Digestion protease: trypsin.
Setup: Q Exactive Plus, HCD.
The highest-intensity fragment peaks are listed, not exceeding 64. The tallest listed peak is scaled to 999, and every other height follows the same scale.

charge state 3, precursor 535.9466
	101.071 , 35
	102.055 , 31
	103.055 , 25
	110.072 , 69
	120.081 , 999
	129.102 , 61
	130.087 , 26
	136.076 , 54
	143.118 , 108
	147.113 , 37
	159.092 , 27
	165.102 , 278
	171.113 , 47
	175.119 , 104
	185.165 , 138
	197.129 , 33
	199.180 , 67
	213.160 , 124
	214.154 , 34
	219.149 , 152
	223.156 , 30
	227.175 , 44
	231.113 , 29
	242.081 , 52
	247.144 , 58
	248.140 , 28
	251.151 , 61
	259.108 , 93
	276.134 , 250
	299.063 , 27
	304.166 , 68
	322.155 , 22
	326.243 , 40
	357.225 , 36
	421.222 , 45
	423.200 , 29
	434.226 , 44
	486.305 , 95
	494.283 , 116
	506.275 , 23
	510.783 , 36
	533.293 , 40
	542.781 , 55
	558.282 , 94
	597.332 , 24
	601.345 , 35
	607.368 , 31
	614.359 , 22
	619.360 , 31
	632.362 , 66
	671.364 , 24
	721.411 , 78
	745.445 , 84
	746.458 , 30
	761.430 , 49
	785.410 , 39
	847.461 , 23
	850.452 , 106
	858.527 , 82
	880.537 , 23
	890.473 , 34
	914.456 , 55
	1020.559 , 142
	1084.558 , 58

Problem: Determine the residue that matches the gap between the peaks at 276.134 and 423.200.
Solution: Observed 147.066, residue mass 147.068, matched to phenylalanine (F).

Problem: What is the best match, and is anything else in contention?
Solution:
1. FQFVGIENIHVM[+15.9949]R (prob. 99%)

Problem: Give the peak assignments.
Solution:
- imm Q, 101.071
- imm E, 102.055
- imm H, 110.072
- imm F, 120.081
- internal-GI-CO, 143.118
- internal-GI, 171.113
- y(1), 175.119
- internal-FV-CO, 219.149
- internal-IH-CO, 223.156
- internal-FV, 247.144
- a(2), 248.140
- internal-IH, 251.151
- b(2)-NH3, 259.108
- b(2), 276.134
- internal-FVG, 304.166
- y(2), 322.155
- y(3)-CH4SO, 357.225
- y(3), 421.222
- b(3), 423.200
- y(4)-CH4SO, 494.283
- y(9)-CH4SO^2+, 510.783
- y(9)^2+, 542.781
- y(4), 558.282
- y(5)-CH4SO, 607.368
- y(5), 671.364
- y(6)-CH4SO, 721.411
- y(6), 785.410
- y(7)-CH4SO, 850.452
- y(7), 914.456
- y(9)-CH4SO, 1020.559
- y(9), 1084.558